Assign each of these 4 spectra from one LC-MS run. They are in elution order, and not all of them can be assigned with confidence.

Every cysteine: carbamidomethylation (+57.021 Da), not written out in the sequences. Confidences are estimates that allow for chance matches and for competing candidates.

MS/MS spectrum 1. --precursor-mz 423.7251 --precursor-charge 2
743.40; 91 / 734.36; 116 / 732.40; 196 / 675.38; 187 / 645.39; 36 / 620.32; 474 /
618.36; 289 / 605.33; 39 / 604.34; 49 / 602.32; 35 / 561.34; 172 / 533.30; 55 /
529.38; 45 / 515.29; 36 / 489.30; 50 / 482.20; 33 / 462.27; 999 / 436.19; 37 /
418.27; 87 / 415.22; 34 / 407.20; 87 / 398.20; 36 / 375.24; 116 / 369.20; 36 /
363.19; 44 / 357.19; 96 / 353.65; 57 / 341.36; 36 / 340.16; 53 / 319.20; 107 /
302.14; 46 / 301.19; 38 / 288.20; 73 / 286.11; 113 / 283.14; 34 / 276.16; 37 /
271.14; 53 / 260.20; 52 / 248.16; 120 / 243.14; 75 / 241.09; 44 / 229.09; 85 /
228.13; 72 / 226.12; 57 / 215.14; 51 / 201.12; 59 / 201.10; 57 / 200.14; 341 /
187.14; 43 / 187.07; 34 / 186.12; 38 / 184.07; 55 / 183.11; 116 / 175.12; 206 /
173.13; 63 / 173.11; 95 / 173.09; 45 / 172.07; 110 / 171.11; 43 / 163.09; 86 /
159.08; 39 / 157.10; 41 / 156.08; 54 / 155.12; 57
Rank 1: GGGGGVSSLR
Estimated confidence: 99%
Other possibilities: nothing close
Annotated peaks:
  157.10 int. GV
  172.07 b3
  173.13 int. SL-CO
  175.12 y1
  183.11 int. SL-H2O
  201.10 a4
  201.12 int. SL
  229.09 b4
  286.11 b5
  288.20 y2
  375.24 y3
  415.22 parent-NH3²⁺
  462.27 y4
  561.34 y5
  618.36 y6
  675.38 y7
  732.40 y8

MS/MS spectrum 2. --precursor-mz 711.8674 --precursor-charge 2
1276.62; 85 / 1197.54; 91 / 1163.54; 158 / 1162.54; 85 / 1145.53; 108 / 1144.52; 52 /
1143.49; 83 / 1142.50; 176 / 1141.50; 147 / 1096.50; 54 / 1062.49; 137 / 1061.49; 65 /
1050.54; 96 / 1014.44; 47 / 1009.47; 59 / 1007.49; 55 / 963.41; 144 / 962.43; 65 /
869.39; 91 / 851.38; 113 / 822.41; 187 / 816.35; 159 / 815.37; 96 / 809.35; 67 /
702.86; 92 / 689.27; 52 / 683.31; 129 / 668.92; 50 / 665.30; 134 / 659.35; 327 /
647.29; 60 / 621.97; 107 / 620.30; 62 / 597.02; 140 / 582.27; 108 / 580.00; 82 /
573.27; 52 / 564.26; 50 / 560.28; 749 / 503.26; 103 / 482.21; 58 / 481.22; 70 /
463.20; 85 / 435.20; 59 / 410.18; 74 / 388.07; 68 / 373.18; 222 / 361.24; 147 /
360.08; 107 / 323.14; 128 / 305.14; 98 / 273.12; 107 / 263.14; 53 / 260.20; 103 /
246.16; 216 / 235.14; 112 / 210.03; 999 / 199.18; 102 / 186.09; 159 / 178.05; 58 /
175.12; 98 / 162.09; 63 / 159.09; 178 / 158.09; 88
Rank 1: RTN[Deamidated]AENEFVTIK
Estimated confidence: 90%
Other possibilities: nothing close
Annotated peaks:
  260.20 y2
  361.24 y3
  373.18 b3
  482.21 b8²⁺
  573.27 b5
  582.27 b10²⁺
  702.86 parent-H2O²⁺
  816.35 b7
  963.41 b8
  1050.54 y9
  1062.49 b9
  1145.53 b10-H2O
  1163.54 b10
  1276.62 b11

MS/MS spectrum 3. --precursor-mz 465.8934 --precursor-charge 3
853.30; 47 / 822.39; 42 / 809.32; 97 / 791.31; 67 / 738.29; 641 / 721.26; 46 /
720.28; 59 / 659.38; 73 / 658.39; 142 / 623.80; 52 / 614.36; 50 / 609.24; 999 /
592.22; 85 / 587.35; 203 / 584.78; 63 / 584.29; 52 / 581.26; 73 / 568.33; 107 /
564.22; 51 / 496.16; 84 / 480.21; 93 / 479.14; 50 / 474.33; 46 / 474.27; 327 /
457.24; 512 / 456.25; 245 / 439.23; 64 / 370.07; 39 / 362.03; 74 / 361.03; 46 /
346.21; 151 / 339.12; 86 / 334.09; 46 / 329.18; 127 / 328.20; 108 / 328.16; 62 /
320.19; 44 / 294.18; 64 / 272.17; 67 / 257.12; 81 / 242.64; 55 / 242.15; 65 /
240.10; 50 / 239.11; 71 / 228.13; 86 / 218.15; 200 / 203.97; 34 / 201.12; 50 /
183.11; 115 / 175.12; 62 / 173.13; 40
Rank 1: LNDLEEALQQAK and an aluminium ion in place of three protons (+23.958 Da), position not fixed by the fragments
Estimated confidence: 90%
Other possibilities: nothing close
Annotated peaks:
  201.12 y2-NH3
  218.15 y2
  228.13 b2
  242.15 int. LQ
  257.12 int. QQ
  294.18 y5²⁺
  328.16 int. QQA
  328.20 y3-H2O
  329.18 y3-NH3
  339.12 a3
  346.21 y3
  456.25 y4-H2O
  457.24 y4-NH3
  474.27 y4
  480.21 b4
  496.16 int. ND[Cation:Al]LE
  584.78 y10²⁺
  587.35 y5
  592.22 b5-NH3
  609.24 b5
  658.39 y6
  720.28 b6-H2O
  721.26 b6-NH3
  738.29 b6
  791.31 b7-H2O
  809.32 b7

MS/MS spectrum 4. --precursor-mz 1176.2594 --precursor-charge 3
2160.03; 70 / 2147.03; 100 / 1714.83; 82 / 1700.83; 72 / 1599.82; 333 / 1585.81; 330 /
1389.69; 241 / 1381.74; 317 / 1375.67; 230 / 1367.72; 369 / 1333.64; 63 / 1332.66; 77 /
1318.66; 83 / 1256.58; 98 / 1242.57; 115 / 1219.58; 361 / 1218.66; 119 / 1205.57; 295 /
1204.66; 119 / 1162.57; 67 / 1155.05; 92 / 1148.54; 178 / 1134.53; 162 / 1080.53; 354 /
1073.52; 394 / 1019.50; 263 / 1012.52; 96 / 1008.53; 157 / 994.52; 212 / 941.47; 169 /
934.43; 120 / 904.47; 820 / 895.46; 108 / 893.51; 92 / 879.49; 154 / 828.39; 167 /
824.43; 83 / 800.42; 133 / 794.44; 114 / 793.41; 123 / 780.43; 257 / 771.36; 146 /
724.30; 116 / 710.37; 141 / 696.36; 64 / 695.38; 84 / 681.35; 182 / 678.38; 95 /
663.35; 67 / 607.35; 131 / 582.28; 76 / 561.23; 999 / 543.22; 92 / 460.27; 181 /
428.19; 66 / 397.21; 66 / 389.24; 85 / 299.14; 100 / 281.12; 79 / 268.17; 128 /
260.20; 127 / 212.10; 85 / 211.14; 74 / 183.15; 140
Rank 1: not identified

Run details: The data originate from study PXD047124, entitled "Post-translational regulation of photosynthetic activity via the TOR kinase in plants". The sample originates from Nicotiana benthamiana. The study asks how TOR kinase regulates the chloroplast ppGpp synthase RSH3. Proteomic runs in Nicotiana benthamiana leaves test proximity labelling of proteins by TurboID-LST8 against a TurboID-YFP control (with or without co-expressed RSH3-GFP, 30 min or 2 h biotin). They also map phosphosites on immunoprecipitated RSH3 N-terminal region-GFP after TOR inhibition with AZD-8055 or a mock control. The sample: material: leaf; treatment: biotin labelling; time: 2 h; extract: streptavidin enrichment of biotinylated proteins. Digestion of the proteins employed trypsin. Mass spectrometer Q Exactive, fragmentation HCD.